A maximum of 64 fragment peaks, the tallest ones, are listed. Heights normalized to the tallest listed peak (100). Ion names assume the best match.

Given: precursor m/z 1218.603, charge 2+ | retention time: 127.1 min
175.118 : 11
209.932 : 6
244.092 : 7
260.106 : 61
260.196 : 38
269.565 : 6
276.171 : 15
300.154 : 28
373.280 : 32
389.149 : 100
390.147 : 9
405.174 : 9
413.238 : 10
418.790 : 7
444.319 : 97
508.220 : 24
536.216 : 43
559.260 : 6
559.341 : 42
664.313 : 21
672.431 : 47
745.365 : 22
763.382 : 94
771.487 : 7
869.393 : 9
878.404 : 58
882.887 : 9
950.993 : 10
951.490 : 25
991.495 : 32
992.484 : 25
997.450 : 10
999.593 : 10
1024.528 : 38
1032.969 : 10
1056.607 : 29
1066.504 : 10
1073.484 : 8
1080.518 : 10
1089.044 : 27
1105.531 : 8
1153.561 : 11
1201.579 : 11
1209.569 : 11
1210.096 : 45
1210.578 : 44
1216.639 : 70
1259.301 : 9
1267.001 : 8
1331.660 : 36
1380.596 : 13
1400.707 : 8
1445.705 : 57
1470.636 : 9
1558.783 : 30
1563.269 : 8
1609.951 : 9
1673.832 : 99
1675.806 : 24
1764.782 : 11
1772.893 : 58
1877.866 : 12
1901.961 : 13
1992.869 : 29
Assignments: y2 260.196; y3 373.280; y4 444.319; y5 559.341; y6 672.431; y7 771.487; y9 999.593; y10 1056.607; y11 1216.639; y12 1331.660; y13 1445.705; y14 1558.783; y15 1673.832; y16 1772.893; y17++ 950.993; y18++ 1024.528; y19++ 1089.044; b2 260.106; b3 389.149; b4 536.216; b5 664.313; b6 763.382; b7 878.404; b8 991.495; b9 1105.531; b11 1380.596; b15 1764.782; b15++ 882.887; b16 1877.866; b17 1992.869; b6-H2O 745.365; a4 508.220; p-NH3++ 1210.096; internal-FK 276.171; internal-LDA 300.154; internal-QEF 405.174; internal-LDAL 413.238
Plausible peptides:
  MQEFKVDLNDC(+57.02)GPMVLDALIK 99%
Modifications: carbamidomethylation on C11
Theoretical neutral mass: 2435.1899 Da
Intensity explained: 81%
Backbone bonds with an ion: 17 of 20
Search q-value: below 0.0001
Measured neutral mass: 2435.191 Da

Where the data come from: This sample is of Nematostella vectensis origin. Proteins were proteolysed with trypsin. Acquired on Q Exactive with HCD.